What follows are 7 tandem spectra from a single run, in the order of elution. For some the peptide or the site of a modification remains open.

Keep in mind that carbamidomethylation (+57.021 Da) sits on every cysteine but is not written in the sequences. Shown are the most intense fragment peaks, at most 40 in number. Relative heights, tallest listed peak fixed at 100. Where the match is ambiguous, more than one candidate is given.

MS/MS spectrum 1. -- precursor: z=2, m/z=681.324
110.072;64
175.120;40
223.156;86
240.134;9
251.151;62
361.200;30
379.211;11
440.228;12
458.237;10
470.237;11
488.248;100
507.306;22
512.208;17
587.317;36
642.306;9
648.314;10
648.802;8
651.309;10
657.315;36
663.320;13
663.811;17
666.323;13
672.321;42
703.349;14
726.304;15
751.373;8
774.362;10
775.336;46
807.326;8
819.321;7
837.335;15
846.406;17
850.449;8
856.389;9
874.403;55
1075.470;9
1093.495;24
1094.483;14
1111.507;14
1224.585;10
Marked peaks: 110.072 (imm. H), 175.120 (y1), 223.156 (a2), 251.151 (b2), 361.200 (b3-H2O), 379.211 (b3), 470.237 (y4-H2O), 488.248 (y4), 507.306 (b4), 587.317 (y5), 672.321 (p-H2O 2+), 775.336 (b6), 837.335 (y7-H2O), 846.406 (a7), 856.389 (b7-H2O), 874.403 (b7), 1093.495 (y9-H2O), 1094.483 (y9-NH3), 1111.507 (y9), 1224.585 (y10)
Match: HIQKEDVPSER and an aluminium ion in place of three protons (+23.958 Da), position not fixed by the fragments
Posterior probability: 90%
Neutral mass: 1360.633 Da

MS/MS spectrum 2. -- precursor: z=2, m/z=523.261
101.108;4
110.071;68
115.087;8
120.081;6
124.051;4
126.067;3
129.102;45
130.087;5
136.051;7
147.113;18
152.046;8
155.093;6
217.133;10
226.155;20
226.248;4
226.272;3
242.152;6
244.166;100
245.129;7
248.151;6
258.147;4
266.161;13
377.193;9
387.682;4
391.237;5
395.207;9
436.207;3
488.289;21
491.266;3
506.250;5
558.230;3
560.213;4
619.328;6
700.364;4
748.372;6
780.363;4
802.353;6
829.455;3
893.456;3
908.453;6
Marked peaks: 101.108 (imm. K), 110.071 (imm. H), 120.081 (imm. F), 129.102 (y1-H2O), 130.087 (y1-NH3), 147.113 (y1), 217.133 (internal PF-CO), 226.155 (y2-H2O), 244.166 (y2), 245.129 (internal PF), 248.151 (b2-H2O), 258.147 (internal KE), 266.161 (b2), 377.193 (b3-H2O), 391.237 (y3), 395.207 (b3), 488.289 (y4), 558.230 (b4), 780.363 (y6), 802.353 (b6), 908.453 (y7)
Match: HKEM[Dioxidation]PFPK
Posterior probability: 90%
PTMs: dioxidation on M4 | Theoretical neutral mass: 1044.5063 Da | Intensity explained: 80% | Neutral mass: 1044.507 Da | Order taken from the database: none

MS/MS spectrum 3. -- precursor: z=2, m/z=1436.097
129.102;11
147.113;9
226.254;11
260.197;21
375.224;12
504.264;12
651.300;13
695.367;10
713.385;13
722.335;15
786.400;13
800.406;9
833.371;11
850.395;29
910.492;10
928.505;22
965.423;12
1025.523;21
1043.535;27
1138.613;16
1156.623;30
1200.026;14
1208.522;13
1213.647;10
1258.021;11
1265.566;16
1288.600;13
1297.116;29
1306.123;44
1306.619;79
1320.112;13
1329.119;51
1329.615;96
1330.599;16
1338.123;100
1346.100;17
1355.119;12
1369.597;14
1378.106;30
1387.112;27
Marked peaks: 129.102 (y1-H2O), 147.113 (y1), 260.197 (y2), 375.224 (y3), 504.264 (y4), 651.300 (y5), 695.367 (b6-H2O), 713.385 (b6), 722.335 (y6), 786.400 (y7-CH4SO), 800.406 (b7), 833.371 (y7-NH3), 850.395 (y7), 910.492 (b8-H2O), 928.505 (b8), 965.423 (y8), 1025.523 (b9-H2O), 1043.535 (b9), 1138.613 (b10-H2O), 1156.623 (b10), 1213.647 (b11), 1387.112 (p-H3PO4 2+)
Match: EKVNELSKDIGS[Phospho]ES[Phospho]TEDQAM[Oxidation]EDIK
Posterior probability: 55%
Next best: EKVNELSKDIGSES[Phospho]T[Phospho]EDQAM[Oxidation]EDIK (confidence 20%); EKVNELSKDIGS[Phospho]EST[Phospho]EDQAM[Oxidation]EDIK (confidence 20%)
These differ only in where the modification sits.
Neutral mass: 2870.179 Da

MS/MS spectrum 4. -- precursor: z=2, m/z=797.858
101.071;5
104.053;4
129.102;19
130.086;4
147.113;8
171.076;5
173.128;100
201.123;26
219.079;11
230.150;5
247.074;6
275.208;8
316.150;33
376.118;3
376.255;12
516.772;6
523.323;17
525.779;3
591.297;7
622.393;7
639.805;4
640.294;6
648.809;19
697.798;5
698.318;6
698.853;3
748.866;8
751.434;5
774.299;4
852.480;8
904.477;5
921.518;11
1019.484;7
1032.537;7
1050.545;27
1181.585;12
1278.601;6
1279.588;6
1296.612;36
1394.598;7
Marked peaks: 104.053 (imm. M), 129.102 (y1-H2O), 130.086 (y1-NH3), 147.113 (y1), 173.128 (a2), 201.123 (b2), 219.079 (internal DM-CO), 230.150 (internal TK), 247.074 (internal DM), 275.208 (y2), 316.150 (b3), 376.118 (internal DME), 376.255 (y3), 523.323 (y4), 525.779 (y9-H3PO4 2+), 591.297 (y10-H3PO4 2+), 622.393 (y5), 648.809 (y11-H3PO4 2+), 697.798 (y11 2+), 748.866 (p-H3PO4 2+), 751.434 (y6), 852.480 (y7), 1019.484 (y8), 1050.545 (y9-H3PO4), 1181.585 (y10-H3PO4), 1296.612 (y11-H3PO4), 1394.598 (y11)
Match: TVDMES[Phospho]TEVFTKK
Posterior probability: 98%
PTMs: phosphorylation on S6 | Theoretical neutral mass: 1593.6997 Da | Intensity explained: 85% | Neutral mass: 1593.701 Da | Order taken from the database: T1-V2, M4-E5

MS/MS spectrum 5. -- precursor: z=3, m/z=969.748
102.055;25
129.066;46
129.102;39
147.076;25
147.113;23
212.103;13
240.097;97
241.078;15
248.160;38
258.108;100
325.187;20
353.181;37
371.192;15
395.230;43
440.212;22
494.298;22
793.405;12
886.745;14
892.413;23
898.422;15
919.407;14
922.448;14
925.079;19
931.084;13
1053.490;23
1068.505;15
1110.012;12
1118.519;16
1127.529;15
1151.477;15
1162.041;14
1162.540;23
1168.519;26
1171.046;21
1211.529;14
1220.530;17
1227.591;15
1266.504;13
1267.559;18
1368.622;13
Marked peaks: 102.055 (a1), 129.102 (y1-H2O), 147.113 (y1), 240.097 (b2-H2O), 241.078 (b2-NH3), 248.160 (y2), 258.108 (b2), 353.181 (b3-H2O), 371.192 (b3), 395.230 (y3), 440.212 (b4-H2O), 494.298 (y4), 793.405 (y7-H3PO4), 922.448 (y8-H3PO4), 1053.490 (y9-H3PO4), 1151.477 (y9), 1168.519 (y10-H3PO4), 1266.504 (y10), 1368.622 (y12-H3PO4)
Match: EQLSTSEENS[Phospho]KKTVDMES[Phospho]TEVFTK
Posterior probability: 25%
Next best: EQLSTS[Phospho]EENSKKTVDMES[Phospho]TEVFTK (confidence 25%); EQLS[Phospho]TSEENSKKTVDMES[Phospho]TEVFTK (confidence 5%); EQLSTSEENS[Phospho]KKTVDMEST[Phospho]EVFTK (confidence 5%); none of these (confidence 40%)
These differ only in where the modification sits.
Neutral mass: 2906.222 Da

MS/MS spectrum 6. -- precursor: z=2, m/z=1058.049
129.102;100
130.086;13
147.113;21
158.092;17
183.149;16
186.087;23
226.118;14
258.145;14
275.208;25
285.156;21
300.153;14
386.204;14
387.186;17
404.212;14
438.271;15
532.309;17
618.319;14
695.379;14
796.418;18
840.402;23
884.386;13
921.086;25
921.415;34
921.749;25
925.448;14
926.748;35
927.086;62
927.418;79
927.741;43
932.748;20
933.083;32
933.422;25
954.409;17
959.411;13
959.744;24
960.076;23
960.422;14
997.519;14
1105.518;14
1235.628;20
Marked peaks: 129.102 (y1-H2O), 130.086 (y1-NH3), 147.113 (y1), 275.208 (y2), 300.153 (b3), 438.271 (y3)
Match: IDALNENKVLVLDTDYKK plus an aluminium ion in place of three protons (+23.958 Da), site not determined
Posterior probability: 40%
Next best: none of these (confidence 60%)
Neutral mass: 2114.083 Da

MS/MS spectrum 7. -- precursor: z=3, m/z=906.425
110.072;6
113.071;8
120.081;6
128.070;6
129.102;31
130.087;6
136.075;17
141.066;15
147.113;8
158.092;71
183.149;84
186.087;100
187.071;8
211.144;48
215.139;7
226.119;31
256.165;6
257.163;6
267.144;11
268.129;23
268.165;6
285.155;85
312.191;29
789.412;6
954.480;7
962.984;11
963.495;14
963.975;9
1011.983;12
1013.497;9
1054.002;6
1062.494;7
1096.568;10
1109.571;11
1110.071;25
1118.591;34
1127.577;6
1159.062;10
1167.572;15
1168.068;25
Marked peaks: 129.102 (y1-H2O), 130.087 (y1-NH3), 147.113 (y1), 158.092 (a2), 183.149 (internal PI-CO), 186.087 (b2), 211.144 (internal PI), 215.139 (internal IT), 257.163 (a3), 267.144 (b3-H2O), 268.129 (b3-NH3), 268.165 (internal AVP), 285.155 (b3), 312.191 (internal PIT), 1011.983 (y17-H3PO4 2+), 1062.494 (y18-H3PO4 2+), 1167.572 (y20-H3PO4 2+), 1168.068 (y20-H3PO4 2+ 13C)
Match: NAVPITPTLNREQLS[Phospho]TS[Phospho]EENSKK with an M+1 precursor
Posterior probability: 10%
Next best: NAVPITPTLNREQLS[Phospho]TSEENS[Phospho]KK with an M+1 precursor (confidence 10%); NAVPITPTLNREQLSTS[Phospho]EENS[Phospho]KK with an M+1 precursor (confidence 10%); NAVPITPTLNREQLS[Phospho]T[Phospho]SEENSKK with an M+1 precursor (confidence 5%); none of these (confidence 65%)
These differ only in where the modification sits.
Neutral mass: 2716.253 Da (M+1 peak)

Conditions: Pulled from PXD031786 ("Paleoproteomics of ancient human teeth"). The sample originates from Homo sapiens. The sample: material: ancient tooth. Digestion protease: trypsin. Spectra from Orbitrap Exploris 480.